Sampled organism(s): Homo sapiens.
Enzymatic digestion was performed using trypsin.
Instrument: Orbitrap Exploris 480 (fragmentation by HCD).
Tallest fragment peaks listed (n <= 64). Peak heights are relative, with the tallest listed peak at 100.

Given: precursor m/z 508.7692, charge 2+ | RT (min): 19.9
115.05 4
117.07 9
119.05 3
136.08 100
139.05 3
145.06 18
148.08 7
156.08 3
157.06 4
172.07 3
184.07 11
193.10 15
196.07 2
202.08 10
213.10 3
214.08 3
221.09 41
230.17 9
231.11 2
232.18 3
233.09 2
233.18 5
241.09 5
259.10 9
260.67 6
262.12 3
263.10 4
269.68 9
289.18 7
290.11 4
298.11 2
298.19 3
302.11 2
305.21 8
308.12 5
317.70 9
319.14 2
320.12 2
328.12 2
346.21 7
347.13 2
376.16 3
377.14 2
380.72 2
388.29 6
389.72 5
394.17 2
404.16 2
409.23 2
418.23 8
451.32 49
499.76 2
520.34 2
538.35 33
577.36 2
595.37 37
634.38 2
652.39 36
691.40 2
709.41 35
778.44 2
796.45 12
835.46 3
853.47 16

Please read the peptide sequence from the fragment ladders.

Neutral mass 1015.524 Da (precursor m/z 508.7692, 2+).

y series read C-terminus first; origin at water plus a proton (19.018):
y1 451.32: +432.30 = K(+304.21)
y2 538.35: +87.03 = S
y3 595.37: +57.02 = G
y4 652.39: +57.02 = G
y5 709.41: +57.02 = G
y6 796.45: +87.04 = S
y7 853.47: +57.02 = G
Subtracting the last y ion from MH+: 163.06 = Y

b ions in order from the N-terminus, measured from a proton (1.007):
b2 221.09: +220.08 = a gap that may be G + Y (this step gives no order)
b3 308.12: +87.03 = S

Peptide match YGSGGGSK[TMTpro]; calc. mass 1015.526 Da.

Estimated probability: 0.99
Identified fragments:
- internal GG, 115.05
- internal GS-CO, 117.07
- immonium Y, 136.08
- internal GS, 145.06
- internal GGG, 172.07
- internal GSG-H2O, 184.07
- a2, 193.10
- internal GSG, 202.08
- b2, 221.09
- internal GSGG, 259.10
- b3-H2O, 290.11
- tag ion, 305.21
- b3, 308.12
- y4-H2O^2+, 317.70
- y5-H2O^2+, 346.21
- b4-H2O, 347.13
- y6-H2O^2+, 389.72
- b5-H2O, 404.16
- y7-H2O^2+, 418.23
- y1, 451.32
- prec-H2O^2+, 499.76
- y2-H2O, 520.34
- y2, 538.35
- y3-H2O, 577.36
- y3, 595.37
- y4-H2O, 634.38
- y4, 652.39
- y5-H2O, 691.40
- y5, 709.41
- y6-H2O, 778.44
- y6, 796.45
- y7-H2O, 835.46
- y7, 853.47